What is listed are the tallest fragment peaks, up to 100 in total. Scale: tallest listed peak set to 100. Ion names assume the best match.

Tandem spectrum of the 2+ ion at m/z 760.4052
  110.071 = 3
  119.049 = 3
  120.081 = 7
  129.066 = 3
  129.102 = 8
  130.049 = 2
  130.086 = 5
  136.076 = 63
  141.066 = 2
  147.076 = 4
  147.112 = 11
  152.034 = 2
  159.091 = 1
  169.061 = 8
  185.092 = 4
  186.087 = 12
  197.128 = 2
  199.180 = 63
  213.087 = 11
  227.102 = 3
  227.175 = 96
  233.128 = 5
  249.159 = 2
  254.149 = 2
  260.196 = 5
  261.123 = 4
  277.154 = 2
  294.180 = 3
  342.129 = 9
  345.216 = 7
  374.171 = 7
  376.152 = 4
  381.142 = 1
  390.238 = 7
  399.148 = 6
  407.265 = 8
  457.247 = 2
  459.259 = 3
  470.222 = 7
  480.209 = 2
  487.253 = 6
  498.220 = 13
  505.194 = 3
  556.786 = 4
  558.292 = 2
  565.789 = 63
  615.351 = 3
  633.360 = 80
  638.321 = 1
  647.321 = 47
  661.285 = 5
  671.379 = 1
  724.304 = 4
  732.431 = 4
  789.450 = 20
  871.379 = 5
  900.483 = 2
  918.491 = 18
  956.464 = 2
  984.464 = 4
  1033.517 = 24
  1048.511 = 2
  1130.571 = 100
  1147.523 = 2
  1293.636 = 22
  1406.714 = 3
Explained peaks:
mz,ion
147.112,y1 +K
260.196,y2 +L
407.265,y3 +F
633.360,y5 +PE
732.431,y6 +V
789.450,y7 +G
918.491,y8 +E
1033.517,y9 +D
1130.571,y10 +P
565.789,y10^2
1293.636,y11 +Y
647.321,y11^2
1406.714,y12 +L
227.175,b2 +IL
390.238,b3 +Y
129.102,y1-H2O
130.086,y1-NH3
615.351,y5-H2O
900.483,y8-H2O
556.786,y10-H2O^2
638.321,y11-H2O^2
199.180,a2
185.092,internal-PD-CO
197.128,internal-VP
213.087,internal-PD
227.102,internal-PE
233.128,internal-YP-CO
249.159,internal-LY-CO
254.149,internal-GVP
261.123,internal-YP
277.154,internal-LY
342.129,internal-PDE
374.171,internal-PEF
376.152,internal-YPD
399.148,internal-PDEG
487.253,internal-PEFL
498.220,internal-PDEGV
505.194,internal-YPDE
120.081,immonium F
136.076,immonium Y
Candidates:
#1 ILYPDEGVPEFLK [secure]
Modifications: none
Calculated mass: 1518.7970 Da
Mass error: -0.8 ppm
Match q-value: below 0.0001
Protein match: Eukaryotic translation initiation factor 3 subunit E (NEZAVI_LOCUS7715, A0A9P0H9C9)
Taxon: Nezara viridula
Precursor neutral mass: 1518.796 Da

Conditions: The sample material stems from Nezara viridula. Experimental condition: material: salivary glands; sex and stage: mature female; extract: soluble protein extract, trypsin digest. Digested with trypsin. Data acquired on Q Exactive Plus.